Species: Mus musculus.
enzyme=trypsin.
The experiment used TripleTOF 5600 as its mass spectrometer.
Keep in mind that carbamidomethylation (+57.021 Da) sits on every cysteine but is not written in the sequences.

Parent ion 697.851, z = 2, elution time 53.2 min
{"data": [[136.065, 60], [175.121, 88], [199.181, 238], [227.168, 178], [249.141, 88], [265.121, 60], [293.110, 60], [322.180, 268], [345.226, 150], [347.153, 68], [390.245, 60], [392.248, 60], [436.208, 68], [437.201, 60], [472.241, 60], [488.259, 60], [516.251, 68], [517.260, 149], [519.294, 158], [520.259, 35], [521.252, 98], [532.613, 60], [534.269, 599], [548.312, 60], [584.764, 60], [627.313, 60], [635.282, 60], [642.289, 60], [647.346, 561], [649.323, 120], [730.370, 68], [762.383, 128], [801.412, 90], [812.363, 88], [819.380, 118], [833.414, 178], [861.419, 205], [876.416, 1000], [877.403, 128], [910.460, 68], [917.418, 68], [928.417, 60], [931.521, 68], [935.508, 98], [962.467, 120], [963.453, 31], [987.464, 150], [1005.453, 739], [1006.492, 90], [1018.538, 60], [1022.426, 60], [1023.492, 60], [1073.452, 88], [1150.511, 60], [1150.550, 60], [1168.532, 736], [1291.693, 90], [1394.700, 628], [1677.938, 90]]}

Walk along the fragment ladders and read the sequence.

The neutral mass is 1393.687 Da for the 2+ precursor at m/z 697.851.

We read the y series from the C-terminus, starting from water plus a proton (19.018):
y1 175.121: +156.103 = R
y 534.269: +359.148 = a gap, left open
y 647.346: +113.077 = L/I
y 762.383: +115.037 = D
y 876.416: +114.033 = a mass that would fit N, or G + G
y 1005.453: +129.037 = E
y 1168.532: +163.079 = Y
Spacing between the final y ion and MH+: 226.16 = a mass that would fit L/I + L/I

Putting the steps together: <gap 226.16>YE<gap 114.033>DL<gap 359.148>R. This is not a full sequence. Read L as L or I.

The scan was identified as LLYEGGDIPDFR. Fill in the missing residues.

Gap 226.16 -> LL (226.168)
Gap 114.033 -> GG (114.043)
Gap 359.148 -> PDF (359.148)
The peptide's calculated mass is 1393.688 Da.

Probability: 0.99
Fragment ions:
* 175.121 = y1
* 199.181 = a2
* 293.110 = internal-YE
* 390.245 = b3
* 516.251 = y4-H2O
* 534.269 = y4
* 584.764 = y10++
* 647.346 = y5
* 762.383 = y6
* 861.419 = b8
* 876.416 = y8
* 987.464 = y9-H2O
* 1005.453 = y9
* 1150.511 = y10-H2O
* 1168.532 = y10
* 1394.700 = precursor